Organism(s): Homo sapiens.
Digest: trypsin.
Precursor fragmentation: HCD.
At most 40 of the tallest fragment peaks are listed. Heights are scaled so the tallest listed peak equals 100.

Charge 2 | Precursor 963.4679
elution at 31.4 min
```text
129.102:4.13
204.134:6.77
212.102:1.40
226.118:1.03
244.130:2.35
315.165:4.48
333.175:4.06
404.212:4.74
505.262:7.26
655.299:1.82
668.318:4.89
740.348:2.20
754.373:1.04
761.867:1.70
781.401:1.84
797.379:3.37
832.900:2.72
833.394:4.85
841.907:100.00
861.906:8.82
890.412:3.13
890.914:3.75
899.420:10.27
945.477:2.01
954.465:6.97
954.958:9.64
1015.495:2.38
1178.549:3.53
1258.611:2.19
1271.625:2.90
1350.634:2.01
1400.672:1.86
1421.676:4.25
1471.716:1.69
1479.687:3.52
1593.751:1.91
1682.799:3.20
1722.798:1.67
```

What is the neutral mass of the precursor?
Taking the proton mass 1.00728 off the m/z and then multiplying by 2 gives 1924.921 Da.

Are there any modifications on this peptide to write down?
No, there is none to report.

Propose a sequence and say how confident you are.
KDPNAEGRYNLYTAEGK (99%)

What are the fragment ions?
{"y1-H2O": 129.102, "y2": 204.134, "int PN": 212.102, "b2-H2O": 226.118, "b2": 244.130, "y3-H2O": 315.165, "y3": 333.175, "y4": 404.212, "y5": 505.262, "b6": 655.299, "y6": 668.318, "b13++": 761.867, "y7": 781.401, "b14++": 797.379, "y15-H2O++": 832.900, "y15-NH3++": 833.394, "y15++": 841.907, "b15++": 861.906, "b16++": 890.412, "y16-NH3++": 890.914, "y16++": 899.420, "prec-H2O++": 954.465, "prec-NH3++": 954.958, "b11": 1258.611, "y11": 1271.625, "y12": 1400.672, "b12": 1421.676, "y13": 1471.716, "b14": 1593.751, "y15": 1682.799, "b15": 1722.798}

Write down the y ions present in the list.
y2, y3, y4, y5, y6, y7, y11, y12, y13, y15 and y16.

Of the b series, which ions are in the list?
b2, b6, b11, b12, b13, b14, b15 and b16.

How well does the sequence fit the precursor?
theoretical_mz=963.4712; error=-3.5 ppm.